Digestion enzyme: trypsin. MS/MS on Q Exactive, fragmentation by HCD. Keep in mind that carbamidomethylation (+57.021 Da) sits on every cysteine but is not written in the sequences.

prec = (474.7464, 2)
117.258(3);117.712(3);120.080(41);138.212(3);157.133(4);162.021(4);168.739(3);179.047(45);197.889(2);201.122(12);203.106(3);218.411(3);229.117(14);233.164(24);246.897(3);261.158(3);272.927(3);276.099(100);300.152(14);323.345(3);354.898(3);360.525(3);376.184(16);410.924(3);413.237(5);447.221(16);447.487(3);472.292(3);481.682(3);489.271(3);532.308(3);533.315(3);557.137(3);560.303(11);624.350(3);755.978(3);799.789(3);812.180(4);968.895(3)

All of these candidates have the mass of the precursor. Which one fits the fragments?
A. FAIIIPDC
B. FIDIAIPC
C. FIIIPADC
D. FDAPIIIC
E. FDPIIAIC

FIDIAIPC, listed as B. Matched fragment ions of the b and y series: 1 for A, 6 for B, 2 for C, 1 for D and 1 for E.

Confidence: 0.99
Explained peaks:
276.099  y2
179.047  y1
120.080  Imm-F
233.164  a2
376.184  b3
229.117  internal ID
300.152  internal DIA
201.122  internal ID-CO
560.303  b5
413.237  internal IDIA
261.158  b2
489.271  b4
532.308  a5